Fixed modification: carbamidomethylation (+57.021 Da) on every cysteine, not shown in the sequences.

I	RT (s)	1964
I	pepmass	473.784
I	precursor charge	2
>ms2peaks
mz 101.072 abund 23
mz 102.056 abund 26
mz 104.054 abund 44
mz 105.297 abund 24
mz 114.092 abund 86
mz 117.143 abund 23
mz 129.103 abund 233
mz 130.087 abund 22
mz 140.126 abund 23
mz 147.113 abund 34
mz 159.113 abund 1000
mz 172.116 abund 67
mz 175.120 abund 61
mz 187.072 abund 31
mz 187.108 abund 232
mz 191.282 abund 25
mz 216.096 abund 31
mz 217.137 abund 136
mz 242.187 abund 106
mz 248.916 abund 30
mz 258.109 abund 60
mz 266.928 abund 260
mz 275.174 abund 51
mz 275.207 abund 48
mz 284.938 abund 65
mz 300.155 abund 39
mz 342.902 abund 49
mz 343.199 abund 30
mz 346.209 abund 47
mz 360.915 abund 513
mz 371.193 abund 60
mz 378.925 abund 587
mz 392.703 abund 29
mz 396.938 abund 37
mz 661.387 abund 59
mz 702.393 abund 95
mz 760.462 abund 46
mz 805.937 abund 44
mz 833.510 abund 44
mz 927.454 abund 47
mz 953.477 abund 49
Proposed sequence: SVVTTIAAGK
Match confidence: 99%
Modifications: none; Formula: C41H75N11O14; Theoretical neutral mass: 945.5495 Da; Bonds covered: 5 of 9; Protein: Selenium metabolism protein SsnA (HMPREF9195_02063, A0AA87NQC9); Residues: 401-410; Residues whose order the peaks leave open: S1-V2, T4-I6, A8-G9
Annotation: y(1)-H2O at 129.10 | y(1)-NH3 at 130.09 | y(1) at 147.11 | a(2) at 159.11 | b(2) at 187.11 | y(3) at 275.17 | y(4) at 346.21 | y(7) at 661.39 | y(8) at 760.46

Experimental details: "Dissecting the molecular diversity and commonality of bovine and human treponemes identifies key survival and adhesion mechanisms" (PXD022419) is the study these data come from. The sample: material: cell pellet. The enzyme used for digestion was trypsin. What were the spectra measured on? Q Exactive.